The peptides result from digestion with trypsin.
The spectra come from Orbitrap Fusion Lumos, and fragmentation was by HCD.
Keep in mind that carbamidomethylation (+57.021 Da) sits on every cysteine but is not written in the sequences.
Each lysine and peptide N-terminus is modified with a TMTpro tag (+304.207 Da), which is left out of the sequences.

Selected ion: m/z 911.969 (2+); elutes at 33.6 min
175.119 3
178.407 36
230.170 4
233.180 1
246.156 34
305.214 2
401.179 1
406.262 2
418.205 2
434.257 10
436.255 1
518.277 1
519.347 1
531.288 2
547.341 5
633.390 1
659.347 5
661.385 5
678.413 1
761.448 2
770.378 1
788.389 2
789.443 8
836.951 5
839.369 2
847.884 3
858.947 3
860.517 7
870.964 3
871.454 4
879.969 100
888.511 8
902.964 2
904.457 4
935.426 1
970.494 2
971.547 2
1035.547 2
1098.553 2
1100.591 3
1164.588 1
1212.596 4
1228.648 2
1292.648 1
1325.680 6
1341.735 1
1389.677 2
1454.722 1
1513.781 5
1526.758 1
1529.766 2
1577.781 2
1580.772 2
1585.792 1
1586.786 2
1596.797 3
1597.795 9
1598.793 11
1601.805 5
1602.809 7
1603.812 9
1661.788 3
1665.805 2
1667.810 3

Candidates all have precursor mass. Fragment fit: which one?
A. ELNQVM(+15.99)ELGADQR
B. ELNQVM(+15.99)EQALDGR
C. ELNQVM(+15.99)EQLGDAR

C fits best. How many b and y ions does each candidate match? 13 for A, 14 for B and 17 for C.

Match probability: 0.99
Fragment annotation:
879.969 prec-CH4SO 2+
246.156 y2
434.257 b1
888.511 b5
789.443 b4
860.517 a5
1325.680 y12-CH4SO
661.385 b3
659.347 y6
1513.781 b11-CH4SO
547.341 b2
1212.596 y11-CH4SO
175.119 y1
1100.591 b7-CH4SO
970.494 y9-CH4SO
788.389 y7
902.964 prec-H2O 2+
1389.677 y12
305.214 whole tag
971.547 b6-CH4SO
418.205 y4
406.262 a1
1228.648 b8-CH4SO
761.448 a4
1035.547 b6
1098.553 y10-CH4SO
1577.781 b11
531.288 y5
1164.588 b7
401.179 y4-NH3
519.347 a2
770.378 y7-H2O
1292.648 b8
633.390 a3
1341.735 b9-CH4SO
935.426 y8